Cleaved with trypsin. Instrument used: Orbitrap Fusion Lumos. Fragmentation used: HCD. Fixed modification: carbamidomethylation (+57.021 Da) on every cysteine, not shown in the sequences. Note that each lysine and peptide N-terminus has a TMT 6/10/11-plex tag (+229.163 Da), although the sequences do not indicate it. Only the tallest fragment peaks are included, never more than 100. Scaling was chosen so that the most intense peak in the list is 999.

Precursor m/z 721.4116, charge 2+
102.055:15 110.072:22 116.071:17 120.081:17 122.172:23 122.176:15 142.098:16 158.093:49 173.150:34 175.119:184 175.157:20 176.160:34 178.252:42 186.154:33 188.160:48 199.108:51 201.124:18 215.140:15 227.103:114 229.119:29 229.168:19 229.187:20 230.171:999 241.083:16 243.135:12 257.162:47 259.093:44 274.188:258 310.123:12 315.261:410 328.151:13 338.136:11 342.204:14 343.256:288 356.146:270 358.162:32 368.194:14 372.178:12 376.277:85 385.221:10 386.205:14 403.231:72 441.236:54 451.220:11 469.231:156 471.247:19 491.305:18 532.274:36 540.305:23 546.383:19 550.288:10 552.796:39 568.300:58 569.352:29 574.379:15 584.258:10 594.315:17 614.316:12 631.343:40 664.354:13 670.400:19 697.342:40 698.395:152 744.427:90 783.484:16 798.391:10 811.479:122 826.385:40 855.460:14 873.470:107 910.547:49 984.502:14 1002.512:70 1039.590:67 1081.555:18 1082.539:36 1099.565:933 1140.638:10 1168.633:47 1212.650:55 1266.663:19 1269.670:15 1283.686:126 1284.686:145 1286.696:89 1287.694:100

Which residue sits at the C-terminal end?
R = arginine.

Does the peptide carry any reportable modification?
No modification to report.

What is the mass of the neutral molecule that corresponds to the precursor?
The m/z less the proton mass (1.00728), all multiplied by 2, is 1440.809 Da.

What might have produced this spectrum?
IPEEIVEEVR, probability 0.99

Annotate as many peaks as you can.
m/z 102.055: immonium E
m/z 158.093: y(1)-17
m/z 175.119: y(1)
m/z 199.108: int(PE-28)
m/z 201.124: int(VE-28)
m/z 215.140: int(EI-28)
m/z 227.103: int(PE)
m/z 229.119: int(VE)
m/z 230.171: intact tag
m/z 241.083: int(EE-18)
m/z 243.135: int(EI)
m/z 257.162: y(2)-17
m/z 259.093: int(EE)
m/z 274.188: y(2)
m/z 315.261: a(1)
m/z 338.136: int(PEE-18)
m/z 342.204: int(EIV)
m/z 343.256: b(1)
m/z 356.146: int(PEE)
m/z 358.162: int(VEE)
m/z 372.178: int(EEI)
m/z 385.221: y(3)-18
m/z 386.205: y(3)-17
m/z 403.231: y(3)
m/z 469.231: int(PEEI)
m/z 471.247: int(EEIV)
m/z 532.274: y(4)
m/z 550.288: y(9)^2+
m/z 568.300: int(PEEIV)
m/z 569.352: b(3)
m/z 614.316: y(5)-17
m/z 631.343: y(5)
m/z 670.400: a(4)
m/z 697.342: int(PEEIVE)
m/z 698.395: b(4)
m/z 744.427: y(6)
m/z 783.484: a(5)
m/z 811.479: b(5)
m/z 855.460: y(7)-18
m/z 873.470: y(7)
m/z 910.547: b(6)
m/z 984.502: y(8)-18
m/z 1002.512: y(8)
m/z 1039.590: b(7)
m/z 1081.555: y(9)-18
m/z 1082.539: y(9)-17
m/z 1099.565: y(9)
m/z 1140.638: a(8)
m/z 1168.633: b(8)